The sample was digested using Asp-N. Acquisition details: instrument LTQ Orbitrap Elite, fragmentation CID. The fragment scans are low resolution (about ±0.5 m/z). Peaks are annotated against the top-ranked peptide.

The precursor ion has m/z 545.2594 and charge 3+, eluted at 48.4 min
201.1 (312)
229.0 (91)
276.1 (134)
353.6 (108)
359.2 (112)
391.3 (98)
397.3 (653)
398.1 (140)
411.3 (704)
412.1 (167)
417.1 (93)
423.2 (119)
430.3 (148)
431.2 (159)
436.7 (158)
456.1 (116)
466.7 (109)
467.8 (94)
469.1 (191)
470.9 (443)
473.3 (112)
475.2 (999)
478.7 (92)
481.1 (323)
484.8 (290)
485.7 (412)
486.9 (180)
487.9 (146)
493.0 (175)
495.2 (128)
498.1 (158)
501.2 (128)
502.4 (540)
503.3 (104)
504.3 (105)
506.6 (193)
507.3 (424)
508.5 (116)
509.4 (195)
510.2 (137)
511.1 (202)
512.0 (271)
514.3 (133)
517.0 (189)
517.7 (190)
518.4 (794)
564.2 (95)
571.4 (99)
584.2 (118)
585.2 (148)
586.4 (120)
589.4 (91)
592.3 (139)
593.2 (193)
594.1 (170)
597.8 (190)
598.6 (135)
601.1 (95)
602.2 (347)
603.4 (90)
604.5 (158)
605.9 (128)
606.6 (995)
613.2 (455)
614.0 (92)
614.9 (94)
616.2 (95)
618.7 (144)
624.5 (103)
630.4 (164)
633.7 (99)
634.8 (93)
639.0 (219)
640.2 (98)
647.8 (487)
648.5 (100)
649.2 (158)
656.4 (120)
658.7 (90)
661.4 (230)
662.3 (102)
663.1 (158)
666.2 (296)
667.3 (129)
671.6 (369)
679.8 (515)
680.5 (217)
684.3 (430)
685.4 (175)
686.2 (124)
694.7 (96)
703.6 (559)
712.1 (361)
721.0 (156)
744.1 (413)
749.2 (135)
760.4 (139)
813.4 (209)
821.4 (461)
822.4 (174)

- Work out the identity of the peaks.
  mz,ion
276.1,y2 +KE
423.2,y3 +M(ox)
666.2,y5 +NE
813.4,y6 +F
703.6,y11(2+)
507.3,y12(3+) +I
229.0,b2 +DI
684.3,b6
821.4,b7 +H
411.3,b7(2+)
484.8,b8(2+) +F
606.6,b10(2+) +NE
679.8,b11(2+) +M(ox)
744.1,b12(2+) +K
201.1,a2
667.3,y5 isotope
685.4,b6 isotope
822.4,b7 isotope

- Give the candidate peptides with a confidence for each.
  * DIIRGEHFNEM(ox)KE (secure)

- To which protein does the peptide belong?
  Adenosylhomocysteinase (pi047, O13639), residues 281 to 293.